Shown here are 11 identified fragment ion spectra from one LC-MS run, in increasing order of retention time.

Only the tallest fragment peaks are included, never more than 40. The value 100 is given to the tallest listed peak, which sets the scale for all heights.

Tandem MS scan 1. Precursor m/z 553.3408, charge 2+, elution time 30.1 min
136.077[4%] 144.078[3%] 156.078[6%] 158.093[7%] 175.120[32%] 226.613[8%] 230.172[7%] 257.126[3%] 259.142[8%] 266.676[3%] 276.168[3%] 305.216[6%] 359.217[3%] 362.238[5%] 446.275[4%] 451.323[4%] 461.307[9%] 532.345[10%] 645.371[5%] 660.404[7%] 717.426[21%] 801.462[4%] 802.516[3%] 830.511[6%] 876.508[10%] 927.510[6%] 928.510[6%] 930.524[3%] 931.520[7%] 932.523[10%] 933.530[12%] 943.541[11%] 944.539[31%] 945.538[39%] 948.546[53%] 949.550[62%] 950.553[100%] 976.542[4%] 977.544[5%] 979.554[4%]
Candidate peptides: {"(tmtpro)-GVAQGLTR": "secure"}
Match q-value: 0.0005
Explained peaks:
158.09 y1-NH3
175.12 y1
257.13 int. AQG
259.14 y2-NH3
276.17 y2
305.22 tag ion
362.24 b1
446.28 y4
461.31 b2
532.35 b3
645.37 y6
660.40 b4
717.43 b5
802.52 a6
830.51 b6

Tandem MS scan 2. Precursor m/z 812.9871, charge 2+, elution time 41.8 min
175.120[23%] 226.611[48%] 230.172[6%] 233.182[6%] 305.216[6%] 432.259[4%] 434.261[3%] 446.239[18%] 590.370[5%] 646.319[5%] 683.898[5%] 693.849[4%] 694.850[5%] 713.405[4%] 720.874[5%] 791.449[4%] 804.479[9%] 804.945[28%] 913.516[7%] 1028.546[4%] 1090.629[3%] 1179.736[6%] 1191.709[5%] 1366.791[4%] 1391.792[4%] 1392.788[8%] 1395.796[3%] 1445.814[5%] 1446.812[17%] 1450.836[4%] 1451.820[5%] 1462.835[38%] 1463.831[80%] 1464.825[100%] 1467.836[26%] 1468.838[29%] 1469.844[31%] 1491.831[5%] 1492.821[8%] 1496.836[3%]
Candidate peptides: {"(tmtpro)-EK(tmtpro)LAEAAER": "probable"}
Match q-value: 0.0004
Explained peaks:
175.12 y1
305.22 tag ion
434.26 b1
446.24 y4
590.37 b5^2
646.32 y6
804.48 precursor-NH3^2
1179.74 b5
1191.71 y8
1450.84 b8

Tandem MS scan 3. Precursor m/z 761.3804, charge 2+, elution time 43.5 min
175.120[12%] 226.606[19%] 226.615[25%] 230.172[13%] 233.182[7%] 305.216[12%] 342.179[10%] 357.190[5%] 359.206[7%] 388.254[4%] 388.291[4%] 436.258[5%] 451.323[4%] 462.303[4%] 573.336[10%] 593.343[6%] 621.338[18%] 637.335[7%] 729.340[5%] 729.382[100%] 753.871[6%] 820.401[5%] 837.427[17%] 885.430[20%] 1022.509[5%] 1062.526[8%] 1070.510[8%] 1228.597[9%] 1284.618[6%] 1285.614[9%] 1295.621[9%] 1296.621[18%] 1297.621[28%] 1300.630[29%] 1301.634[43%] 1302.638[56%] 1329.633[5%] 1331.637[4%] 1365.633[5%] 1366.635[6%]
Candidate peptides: {"(tmtpro)-M(ox)GQPGPGSMPSR": "probable"}
Explained peaks:
175.12 y1
305.22 tag ion
342.18 y3-NH3
359.21 y3
573.34 b3-CH4SO
637.34 b3
729.38 precursor-CH4SO^2
885.43 y9
1070.51 y11
1329.63 b11-H2O

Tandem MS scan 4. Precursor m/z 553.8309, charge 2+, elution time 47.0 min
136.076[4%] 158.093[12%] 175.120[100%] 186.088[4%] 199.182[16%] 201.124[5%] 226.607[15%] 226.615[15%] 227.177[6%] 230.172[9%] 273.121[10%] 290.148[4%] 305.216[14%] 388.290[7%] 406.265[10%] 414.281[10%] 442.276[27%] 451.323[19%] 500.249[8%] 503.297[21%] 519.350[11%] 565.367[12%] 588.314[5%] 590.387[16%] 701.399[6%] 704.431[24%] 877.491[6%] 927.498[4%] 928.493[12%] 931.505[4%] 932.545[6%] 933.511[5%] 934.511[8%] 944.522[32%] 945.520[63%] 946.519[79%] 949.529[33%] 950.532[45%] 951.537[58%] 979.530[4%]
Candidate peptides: {"(tmtpro)-TLANLDR": "secure"}
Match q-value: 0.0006
Explained peaks:
158.09 y1-NH3
175.12 y1
273.12 y2-NH3
290.15 y2
305.22 tag ion
406.27 b1
500.25 y4-NH3
519.35 b2
588.31 y5
590.39 b3
701.40 y6
704.43 b4
932.55 b6

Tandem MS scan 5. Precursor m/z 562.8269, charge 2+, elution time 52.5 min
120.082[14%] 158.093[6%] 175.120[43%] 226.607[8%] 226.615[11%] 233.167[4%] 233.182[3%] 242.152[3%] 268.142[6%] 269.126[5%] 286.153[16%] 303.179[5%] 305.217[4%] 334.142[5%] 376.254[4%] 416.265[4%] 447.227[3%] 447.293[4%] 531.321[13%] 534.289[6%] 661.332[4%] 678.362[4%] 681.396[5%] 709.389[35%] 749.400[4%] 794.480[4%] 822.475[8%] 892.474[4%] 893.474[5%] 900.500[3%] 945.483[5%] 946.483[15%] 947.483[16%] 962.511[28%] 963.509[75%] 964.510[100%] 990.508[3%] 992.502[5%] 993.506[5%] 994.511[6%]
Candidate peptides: {"(tmtpro)-AADFIQR": "secure"}
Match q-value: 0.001
Explained peaks:
120.08 immonium F
158.09 y1-NH3
175.12 y1
286.15 y2-NH3
303.18 y2
305.22 tag ion
334.14 int. ADF
376.25 b1
416.27 y3
447.23 int. ADFI
447.29 b2
661.33 y5-NH3
678.36 y5
681.40 a4
709.39 b4
749.40 y6
794.48 a5
822.48 b5

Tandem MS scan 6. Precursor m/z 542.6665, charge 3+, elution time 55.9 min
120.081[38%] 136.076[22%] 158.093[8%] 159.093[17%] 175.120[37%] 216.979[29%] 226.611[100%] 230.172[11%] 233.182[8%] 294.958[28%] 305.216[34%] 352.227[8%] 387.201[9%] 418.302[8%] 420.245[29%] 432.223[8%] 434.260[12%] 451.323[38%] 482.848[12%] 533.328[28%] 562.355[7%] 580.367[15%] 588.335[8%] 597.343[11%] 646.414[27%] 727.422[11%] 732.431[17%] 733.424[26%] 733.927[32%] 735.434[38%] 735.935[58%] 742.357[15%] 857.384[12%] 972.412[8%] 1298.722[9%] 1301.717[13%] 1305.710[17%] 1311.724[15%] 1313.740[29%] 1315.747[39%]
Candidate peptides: {"(tmtpro)-ELRETLEK(tmtpro)": "probable"}
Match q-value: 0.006
Explained peaks:
305.22 tag ion
352.23 b3^2
434.26 b1
451.32 y1
562.36 y2-H2O
580.37 y2
588.34 b7^2

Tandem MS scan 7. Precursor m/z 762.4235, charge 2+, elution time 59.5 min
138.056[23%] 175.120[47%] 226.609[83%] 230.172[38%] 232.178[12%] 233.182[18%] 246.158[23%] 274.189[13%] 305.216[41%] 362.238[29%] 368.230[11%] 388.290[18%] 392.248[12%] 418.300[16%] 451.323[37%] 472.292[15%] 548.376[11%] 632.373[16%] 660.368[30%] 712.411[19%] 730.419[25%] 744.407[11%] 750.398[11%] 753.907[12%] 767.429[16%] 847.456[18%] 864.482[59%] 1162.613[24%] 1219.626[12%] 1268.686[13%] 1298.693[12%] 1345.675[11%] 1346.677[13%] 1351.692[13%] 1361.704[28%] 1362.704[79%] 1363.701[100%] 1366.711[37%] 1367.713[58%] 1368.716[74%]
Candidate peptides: {"(tmtpro)-GPNSPPPGMPLR": "probable"}
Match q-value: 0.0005
Explained peaks:
175.12 y1
305.22 tag ion
362.24 b1
368.23 y3-NH3
632.37 a4
660.37 b4
750.40 y7-NH3
753.91 precursor-NH3^2
767.43 y7
847.46 y8-NH3
864.48 y8
1162.61 y11
1219.63 b10-NH3

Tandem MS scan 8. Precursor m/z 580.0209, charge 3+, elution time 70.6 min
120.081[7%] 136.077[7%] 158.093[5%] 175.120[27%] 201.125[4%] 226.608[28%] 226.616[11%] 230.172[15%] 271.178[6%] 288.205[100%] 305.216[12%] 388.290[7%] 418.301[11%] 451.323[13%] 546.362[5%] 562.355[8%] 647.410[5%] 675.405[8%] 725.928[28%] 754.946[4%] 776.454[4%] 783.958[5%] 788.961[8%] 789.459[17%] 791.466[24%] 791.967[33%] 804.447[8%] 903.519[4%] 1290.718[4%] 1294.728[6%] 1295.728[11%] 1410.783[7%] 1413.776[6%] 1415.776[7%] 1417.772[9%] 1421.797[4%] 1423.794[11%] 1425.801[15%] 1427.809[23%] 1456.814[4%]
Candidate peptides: {"(tmtpro)-LQEEVK(tmtpro)DLR": "secure"}
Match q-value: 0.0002
Explained peaks:
158.09 y1-NH3
175.12 y1
271.18 y2-NH3
288.21 y2
305.22 tag ion
418.30 b1
546.36 b2
647.41 a3
675.41 b3
725.93 b7^2
776.45 a4
804.45 b4
903.52 b5

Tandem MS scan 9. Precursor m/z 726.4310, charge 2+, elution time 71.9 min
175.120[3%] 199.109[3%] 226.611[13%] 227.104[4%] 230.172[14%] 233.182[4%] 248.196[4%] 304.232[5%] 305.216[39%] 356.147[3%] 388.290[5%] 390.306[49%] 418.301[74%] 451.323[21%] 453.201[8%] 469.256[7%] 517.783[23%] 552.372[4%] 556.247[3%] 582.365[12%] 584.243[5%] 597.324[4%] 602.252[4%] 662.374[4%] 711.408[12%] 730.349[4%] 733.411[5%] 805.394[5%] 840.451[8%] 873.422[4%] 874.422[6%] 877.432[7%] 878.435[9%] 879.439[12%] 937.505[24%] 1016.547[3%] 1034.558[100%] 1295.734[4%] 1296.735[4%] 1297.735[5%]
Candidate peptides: {"(tmtpro)-IPPEEMK(tmtpro)": "secure"}
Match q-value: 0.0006
Explained peaks:
199.11 int. PE-CO
227.10 int. PE
305.22 tag ion
356.15 int. PEE
390.31 a1
418.30 b1
451.32 y1
453.20 int. PPEE
469.26 y5^2
517.78 y6^2
582.37 y2
584.24 int. PPEEM
711.41 y3
840.45 y4
937.51 y5
1016.55 y6-H2O
1034.56 y6

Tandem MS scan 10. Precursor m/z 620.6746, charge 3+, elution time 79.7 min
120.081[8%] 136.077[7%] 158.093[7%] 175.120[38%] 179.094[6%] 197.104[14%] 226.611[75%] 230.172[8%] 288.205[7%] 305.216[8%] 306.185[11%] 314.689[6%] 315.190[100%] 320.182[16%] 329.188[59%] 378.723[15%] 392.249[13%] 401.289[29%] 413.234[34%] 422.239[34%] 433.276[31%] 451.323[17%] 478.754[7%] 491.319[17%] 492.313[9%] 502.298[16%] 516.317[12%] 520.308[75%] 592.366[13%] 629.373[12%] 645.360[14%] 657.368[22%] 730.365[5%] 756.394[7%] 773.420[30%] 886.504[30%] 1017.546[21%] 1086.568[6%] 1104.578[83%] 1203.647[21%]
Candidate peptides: {"(tmtpro)-QSHVSMLQEDLLR": "secure"}
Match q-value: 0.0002
Explained peaks:
158.09 y1-NH3
175.12 y1
288.21 y2
305.22 tag ion
320.18 b3-H2O^2
329.19 b3^2
378.72 b4^2
401.29 y3
413.23 b5-H2O^2
422.24 b5^2
433.28 b1
478.75 b6-H2O^2
492.31 a2
502.30 b2-H2O
516.32 y4
520.31 b2
629.37 a3
645.36 y5
657.37 b3
730.37 b10^2
756.39 y6-NH3
773.42 y6
886.50 y7
1017.55 y8
1086.57 y9-H2O
1104.58 y9
1203.65 y10

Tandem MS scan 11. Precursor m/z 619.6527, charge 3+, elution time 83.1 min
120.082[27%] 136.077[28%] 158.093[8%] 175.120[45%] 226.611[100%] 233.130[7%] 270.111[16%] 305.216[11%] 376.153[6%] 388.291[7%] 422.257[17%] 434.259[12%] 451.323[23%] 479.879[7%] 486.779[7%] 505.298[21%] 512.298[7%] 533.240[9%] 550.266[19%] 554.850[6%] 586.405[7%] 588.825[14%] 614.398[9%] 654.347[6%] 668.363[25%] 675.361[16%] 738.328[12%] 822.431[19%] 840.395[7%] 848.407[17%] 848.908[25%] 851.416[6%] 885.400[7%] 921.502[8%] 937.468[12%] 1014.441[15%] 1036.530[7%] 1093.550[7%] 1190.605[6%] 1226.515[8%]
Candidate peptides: {"(tmtpro)-RGLPDEFGMPYDR": "secure"}
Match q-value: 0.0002
Explained peaks:
120.08 immonium F
136.08 immonium Y
158.09 y1-NH3
175.12 y1
305.22 tag ion
376.15 int. PYD
422.26 b5^2
486.78 b6^2
533.24 y4-NH3
550.27 y4
588.83 b8^2
614.40 b3-NH3
654.35 b9^2
738.33 y6
885.40 y7
1014.44 y8
1226.52 y10

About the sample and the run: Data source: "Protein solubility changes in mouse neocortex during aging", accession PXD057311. The sample is from Mus musculus. Neocortex tissue fractions run on short gels, in-gel trypsin digestion, TMT 18-plex labelling, pooling, basic pH reverse phase fractionation, nano C18 LC-MS/MS (90 min gradient) in data-dependent HCD mode on an Orbitrap. Experimental condition: run type: fraction series; material: neocortex; fraction: basic pH fraction 64. The digesting enzyme was trypsin. Spectra were acquired by HCD fragmentation; the instrument was Orbitrap Exploris 480.